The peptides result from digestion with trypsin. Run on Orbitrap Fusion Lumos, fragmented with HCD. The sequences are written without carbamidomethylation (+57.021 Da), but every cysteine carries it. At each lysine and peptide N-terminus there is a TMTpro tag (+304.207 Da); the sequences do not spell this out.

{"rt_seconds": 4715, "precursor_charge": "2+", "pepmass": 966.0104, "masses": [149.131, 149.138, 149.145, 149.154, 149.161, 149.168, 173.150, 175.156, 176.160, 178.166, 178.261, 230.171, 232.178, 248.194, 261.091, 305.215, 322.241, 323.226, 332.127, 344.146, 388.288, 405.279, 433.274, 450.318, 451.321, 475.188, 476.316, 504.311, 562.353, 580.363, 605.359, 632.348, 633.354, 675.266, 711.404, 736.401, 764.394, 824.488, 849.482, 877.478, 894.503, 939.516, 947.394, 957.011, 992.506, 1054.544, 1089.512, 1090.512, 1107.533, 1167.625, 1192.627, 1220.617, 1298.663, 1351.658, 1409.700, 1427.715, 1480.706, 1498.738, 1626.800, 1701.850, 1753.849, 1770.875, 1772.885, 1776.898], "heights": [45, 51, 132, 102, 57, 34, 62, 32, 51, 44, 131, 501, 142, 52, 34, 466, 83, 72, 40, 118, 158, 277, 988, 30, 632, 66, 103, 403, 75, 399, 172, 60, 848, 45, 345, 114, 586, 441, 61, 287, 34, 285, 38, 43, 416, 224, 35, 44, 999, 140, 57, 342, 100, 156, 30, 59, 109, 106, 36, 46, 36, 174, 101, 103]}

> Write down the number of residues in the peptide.
The peptide is 11 residues long.

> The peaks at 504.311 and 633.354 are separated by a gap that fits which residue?
Gap 129.043: glutamate (E), residue mass 129.043.

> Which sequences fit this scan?
QAEMLDDLMEK
How sure: 99%

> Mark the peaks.
1107.533 -> b7 | 433.274 -> b1 | 633.354 -> b3 | 451.321 -> y1 | 764.394 -> b4 | 305.215 -> intact tag | 824.488 -> y4 | 992.506 -> b6 | 504.311 -> b2 | 580.363 -> y2 | 711.404 -> y3 | 1220.617 -> b8 | 877.478 -> b5 | 939.516 -> y5 | 405.279 -> a1 | 1054.544 -> y6 | 605.359 -> a3 | 1351.658 -> b9 | 1167.625 -> y7 | 344.146 -> internal-LDD | 736.401 -> a4 | 1480.706 -> b10 | 1498.738 -> y10 | 476.316 -> a2 | 1298.663 -> y8 | 562.353 -> y2-18 | 475.188 -> internal-MLDD | 849.482 -> a5 | 1427.715 -> y9 | 1192.627 -> a8 | 1090.512 -> b7-17 | 957.011 -> p-18^2 | 332.127 -> internal-AEM | 261.091 -> internal-EM | 1409.700 -> y9-18

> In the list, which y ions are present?
y1, y2, y3, y4, y5, y6, y7, y8, y9 and y10.

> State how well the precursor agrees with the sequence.
We calculate m/z 966.0091, so the error is +1.3 ppm.